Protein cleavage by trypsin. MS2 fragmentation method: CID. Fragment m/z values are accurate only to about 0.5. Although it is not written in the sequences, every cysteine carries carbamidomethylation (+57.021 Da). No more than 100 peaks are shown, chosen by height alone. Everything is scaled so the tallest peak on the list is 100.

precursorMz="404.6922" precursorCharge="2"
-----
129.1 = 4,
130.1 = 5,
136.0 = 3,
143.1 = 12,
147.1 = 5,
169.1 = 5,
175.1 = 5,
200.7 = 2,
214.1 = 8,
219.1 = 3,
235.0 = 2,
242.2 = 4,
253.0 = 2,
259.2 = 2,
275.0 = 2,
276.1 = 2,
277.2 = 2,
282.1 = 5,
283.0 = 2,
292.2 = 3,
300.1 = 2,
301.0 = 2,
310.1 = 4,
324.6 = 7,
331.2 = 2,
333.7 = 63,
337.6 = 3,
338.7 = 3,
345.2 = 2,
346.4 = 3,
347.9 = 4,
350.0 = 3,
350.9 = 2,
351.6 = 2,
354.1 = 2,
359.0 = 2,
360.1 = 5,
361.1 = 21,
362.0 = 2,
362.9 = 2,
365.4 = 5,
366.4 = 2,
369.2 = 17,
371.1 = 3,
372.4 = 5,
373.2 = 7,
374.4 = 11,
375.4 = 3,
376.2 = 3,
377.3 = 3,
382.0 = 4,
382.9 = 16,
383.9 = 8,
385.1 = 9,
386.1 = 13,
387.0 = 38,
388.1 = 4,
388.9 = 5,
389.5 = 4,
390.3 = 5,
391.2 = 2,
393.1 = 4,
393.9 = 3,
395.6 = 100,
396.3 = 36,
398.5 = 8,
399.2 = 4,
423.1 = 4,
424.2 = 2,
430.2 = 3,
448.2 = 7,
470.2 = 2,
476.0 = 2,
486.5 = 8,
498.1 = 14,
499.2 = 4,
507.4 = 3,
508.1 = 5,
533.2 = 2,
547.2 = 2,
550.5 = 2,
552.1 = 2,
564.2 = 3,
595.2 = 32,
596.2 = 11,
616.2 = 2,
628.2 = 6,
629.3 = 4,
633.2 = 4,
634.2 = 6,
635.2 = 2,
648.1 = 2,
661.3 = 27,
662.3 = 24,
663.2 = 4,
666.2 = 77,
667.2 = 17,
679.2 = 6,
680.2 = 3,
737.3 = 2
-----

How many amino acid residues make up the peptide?
Residue count: 7.

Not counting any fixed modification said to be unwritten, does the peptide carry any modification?
Yes. Modification list: oxidation on M5.

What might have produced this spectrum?
AAASM(ox)WR
Confidence in the match: near certain

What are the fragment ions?
ion	m/z
b2	143.1
y1	175.1
b3	214.1
b4	301.0
y5++	333.7
y2	361.1
y2 13C	362.0
y6++	369.2
prec-H2O++	395.6
b5-H2O	430.2
b5	448.2
y3	508.1
y4	595.2
y4 13C	596.2
b6-H2O	616.2
b6	634.2
b6 13C	635.2
y5	666.2
y5 13C	667.2
y6	737.3

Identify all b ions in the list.
b2, b3, b4, b5 and b6.